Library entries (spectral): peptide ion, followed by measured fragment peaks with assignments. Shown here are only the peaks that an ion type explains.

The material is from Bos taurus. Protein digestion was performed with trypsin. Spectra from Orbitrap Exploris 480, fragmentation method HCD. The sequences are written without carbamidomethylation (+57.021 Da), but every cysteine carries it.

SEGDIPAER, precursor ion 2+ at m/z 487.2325
* 175.119 | 231 (y1)
* 189.087 | 833 (a2)
* 217.082 | 490 (b2)
* 236.629 | 59 (y4++)
* 256.092 | 30 (b3-H2O)
* 274.103 | 72 (b3)
* 298.140 | 32 (PAE internal)
* 302.098 | 30 (EGD internal)
* 371.119 | 53 (b4-H2O)
* 375.198 | 39 (y3)
* 389.130 | 181 (b4)
* 455.224 | 148 (y4-NH3)
* 472.251 | 999 (y4)
* 585.335 | 642 (y5)
* 757.383 | 864 (y7)
* 868.415 | 42 (y8-H2O)
Posterior probability: 0.99

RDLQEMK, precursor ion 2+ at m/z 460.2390
* 129.102 | 551 (y1-H2O)
* 130.086 | 364 (y1-NH3)
* 147.113 | 578 (y1)
* 257.142 | 85 (b4++)
* 272.136 | 87 (b2)
* 278.153 | 289 (y2)
* 385.219 | 159 (b3)
* 485.282 | 72 (a4)
* 513.277 | 395 (b4)
* 614.325 | 483 (a5)
* 625.295 | 90 (b5-NH3)
* 642.321 | 999 (b5)
* 745.365 | 245 (a6)
* 773.361 | 207 (b6)
Posterior probability: 0.98